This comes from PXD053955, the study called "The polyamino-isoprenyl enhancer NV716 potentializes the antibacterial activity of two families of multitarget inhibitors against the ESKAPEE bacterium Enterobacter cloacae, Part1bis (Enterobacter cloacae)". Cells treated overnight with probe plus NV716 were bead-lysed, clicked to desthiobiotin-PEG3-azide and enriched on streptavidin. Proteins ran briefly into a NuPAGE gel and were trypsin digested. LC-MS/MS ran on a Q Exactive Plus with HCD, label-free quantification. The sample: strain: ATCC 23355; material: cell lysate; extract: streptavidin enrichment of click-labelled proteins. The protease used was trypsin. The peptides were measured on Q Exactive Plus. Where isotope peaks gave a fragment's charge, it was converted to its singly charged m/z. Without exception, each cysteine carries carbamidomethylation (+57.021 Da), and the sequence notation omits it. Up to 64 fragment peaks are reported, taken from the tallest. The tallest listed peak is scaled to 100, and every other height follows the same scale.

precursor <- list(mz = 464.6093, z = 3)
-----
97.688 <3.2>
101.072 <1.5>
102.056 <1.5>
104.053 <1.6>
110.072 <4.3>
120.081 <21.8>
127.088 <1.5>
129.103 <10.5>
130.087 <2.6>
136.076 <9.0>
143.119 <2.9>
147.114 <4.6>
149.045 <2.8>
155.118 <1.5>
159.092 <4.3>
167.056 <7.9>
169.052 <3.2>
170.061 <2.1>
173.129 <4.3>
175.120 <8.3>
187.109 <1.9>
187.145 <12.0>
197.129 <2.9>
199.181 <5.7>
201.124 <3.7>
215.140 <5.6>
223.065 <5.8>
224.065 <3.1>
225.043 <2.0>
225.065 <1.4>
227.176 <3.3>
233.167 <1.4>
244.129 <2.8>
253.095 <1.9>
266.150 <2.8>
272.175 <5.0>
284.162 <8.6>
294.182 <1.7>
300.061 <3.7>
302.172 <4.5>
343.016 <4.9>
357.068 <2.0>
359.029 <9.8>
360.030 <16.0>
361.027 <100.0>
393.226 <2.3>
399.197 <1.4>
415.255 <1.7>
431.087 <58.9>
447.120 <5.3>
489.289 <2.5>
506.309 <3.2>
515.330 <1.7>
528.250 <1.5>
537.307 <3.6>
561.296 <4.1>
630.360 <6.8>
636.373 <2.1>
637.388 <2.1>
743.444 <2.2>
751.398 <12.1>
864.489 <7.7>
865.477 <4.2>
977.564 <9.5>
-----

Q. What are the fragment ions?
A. 120.08 is Imm-F, 751.40 is y6, 129.10 is y1-18, 977.56 is y8, 284.16 is b3-18, 864.49 is y7, 147.11 is y1, 302.17 is b3, 173.13 is a2, 201.12 is b2, 537.31 is y4, 130.09 is y1-17, 489.29 is y8^2, 636.37 is y5, 415.26 is b4, 294.18 is y2

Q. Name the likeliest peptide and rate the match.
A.
1. LSTLLIDVDKFK, firm

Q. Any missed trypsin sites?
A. 1; cleavage was missed after K10.

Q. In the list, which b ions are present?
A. b2, b3 and b4.